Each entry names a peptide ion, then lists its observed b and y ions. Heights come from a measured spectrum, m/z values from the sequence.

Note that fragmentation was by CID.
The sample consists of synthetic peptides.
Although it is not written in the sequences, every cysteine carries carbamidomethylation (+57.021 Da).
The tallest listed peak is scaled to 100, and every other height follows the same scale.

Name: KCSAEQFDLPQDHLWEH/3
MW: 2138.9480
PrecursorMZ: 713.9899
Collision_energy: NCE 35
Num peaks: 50
224.105 1 b4(2+)
236.103 1 y3(2+)
285.119 2 y2
289.133 1 b2
352.655 1 b6(2+)
361.174 2 y5(2+)
376.165 1 b3
426.189 1 b7(2+)
447.202 1 b4
471.199 6 y3
482.717 2 y7(2+)
483.703 4 b8(2+)
531.244 25 y8(2+)
540.245 1 b9(2+)
576.245 5 b5
584.283 4 y4
587.786 82 y9(2+)
588.771 100 b10(2+)
645.299 2 y10(2+)
652.801 1 b11(2+)
704.303 5 b6
718.833 1 y11(2+)
721.342 5 y5
778.844 3 b13(2+)
782.863 3 y12(2+)
835.386 8 b14(2+)
836.369 9 y6
847.384 3 y13(2+)
851.372 2 b7
882.902 4 y14(2+)
926.418 18 y15(2+)
928.425 12 b15(2+)
964.427 3 y7
966.399 75 b8
992.947 50 b16(2+)
1006.434 53 y16(2+)
1061.480 28 y8
1079.483 16 b9
1174.564 4 y9
1176.535 1 b10
1289.591 2 y10
1304.594 1 b11
1419.621 1 b12
1436.659 1 y11
1556.680 1 b13
1564.718 1 y12
1669.764 1 b14
1693.760 1 y13
1764.798 1 y14
1855.843 1 b15

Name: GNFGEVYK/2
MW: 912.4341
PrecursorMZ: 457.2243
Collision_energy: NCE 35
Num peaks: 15
147.113 8 y1
172.072 29 b2
298.158 19 y5(2+)
310.176 29 y2
319.140 31 b3
371.692 21 y6(2+)
376.162 2 b4
409.245 23 y3
428.714 8 y7(2+)
505.204 4 b5
538.287 16 y4
595.309 100 y5
604.273 5 b6
742.377 100 y6
767.336 7 b7

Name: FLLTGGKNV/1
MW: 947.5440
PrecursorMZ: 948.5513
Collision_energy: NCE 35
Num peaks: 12
360.224 11 y3
374.244 7 b3
417.246 12 y4
474.267 31 y5
475.292 19 b4
532.313 14 b5
575.315 58 y6
589.334 26 b6
688.399 59 y7
717.429 89 b7
801.483 5 y8
831.472 100 b8

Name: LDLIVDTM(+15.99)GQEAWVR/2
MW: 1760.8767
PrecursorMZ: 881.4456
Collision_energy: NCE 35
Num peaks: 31
274.187 11 y2
342.202 19 b3
423.217 1 y7(2+)
455.286 15 b4
460.267 38 y3
496.735 1 y8(2+)
531.304 29 y4
547.258 1 y9(2+)
554.355 16 b5
604.772 2 y10(2+)
654.306 6 y11(2+)
660.346 29 y5
669.382 9 b6
710.848 15 y12(2+)
767.390 15 y13(2+)
770.429 7 b7
788.405 10 y6
845.426 48 y7
917.465 14 b8
974.486 5 b9
992.462 23 y8
1093.510 37 y9
1102.545 14 b10
1208.536 100 y10
1231.588 17 b11
1302.625 28 b12
1307.605 71 y11
1420.689 4 y12
1488.704 20 b13
1533.773 1 y13
1587.772 15 b14

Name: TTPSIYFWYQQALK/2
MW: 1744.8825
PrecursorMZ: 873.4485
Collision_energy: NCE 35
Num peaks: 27
260.197 1 y2
300.155 1 b3
331.234 1 y3
387.187 1 b4
459.293 3 y4
500.271 1 b5
542.285 1 y8(2+)
587.351 4 y5
623.816 1 y9(2+)
663.335 2 b6
680.358 1 y10(2+)
750.414 9 y6
772.401 100 y12(2+)
810.403 2 b7
822.925 1 y13(2+)
936.494 12 y7
996.483 2 b8
1083.562 13 y8
1159.546 1 b9
1246.625 18 y9
1287.604 2 b10
1359.710 1 y10
1415.663 1 b11
1446.742 1 y11
1486.700 1 b12
1543.794 2 y12
1599.784 2 b13